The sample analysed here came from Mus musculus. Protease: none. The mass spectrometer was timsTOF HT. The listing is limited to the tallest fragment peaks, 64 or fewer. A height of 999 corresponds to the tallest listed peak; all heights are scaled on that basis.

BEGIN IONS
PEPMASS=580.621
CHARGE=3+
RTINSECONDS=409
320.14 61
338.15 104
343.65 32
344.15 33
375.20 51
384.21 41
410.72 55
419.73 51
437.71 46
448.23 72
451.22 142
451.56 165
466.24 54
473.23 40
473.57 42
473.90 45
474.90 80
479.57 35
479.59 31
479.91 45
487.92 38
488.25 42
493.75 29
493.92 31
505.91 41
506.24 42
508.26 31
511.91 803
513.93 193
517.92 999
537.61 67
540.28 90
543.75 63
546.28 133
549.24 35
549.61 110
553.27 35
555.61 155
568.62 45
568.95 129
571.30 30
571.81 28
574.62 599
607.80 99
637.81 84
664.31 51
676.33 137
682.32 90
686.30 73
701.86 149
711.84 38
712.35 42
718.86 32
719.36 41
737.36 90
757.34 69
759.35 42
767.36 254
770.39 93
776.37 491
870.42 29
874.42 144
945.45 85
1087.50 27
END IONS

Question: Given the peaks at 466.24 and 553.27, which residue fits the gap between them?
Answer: The interval measures 87.03 and matches serine (S), residue mass 87.03.

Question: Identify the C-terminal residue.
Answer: Glycine, written G.

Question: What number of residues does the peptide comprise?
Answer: The peptide is 15 residues long.

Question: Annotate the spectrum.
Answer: 737.36: y(6), 874.42: y(7) +H, 437.71: y(7)²⁺, 945.45: y(8) +A, 473.23: y(8)²⁺, 637.81: y(11)²⁺ +SEI, 701.86: y(12)²⁺ +K, 770.39: y(13)²⁺ +H, 513.93: y(13)³⁺, 537.61: y(14)³⁺ +A, 338.15: b(3) +EAH, 466.24: b(4) +K, 553.27: b(5) +S, 682.32: b(6) +E, 718.86: b(12)²⁺, 776.37: b(13)²⁺ +D, 320.14: b(3)-H2O, 448.23: b(4)-H2O, 664.31: b(6)-H2O, 571.30: b(10)-H2O²⁺, 767.36: b(13)-H2O²⁺, 574.62: precursor-H2O³⁺, 870.42: precursor²⁺, 549.24: internal-RYND, 719.36: b(12)²⁺ isotope

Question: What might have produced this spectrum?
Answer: EAHKSEIAHRYNDLG
Confidence in the match: 99%
Runners-up: none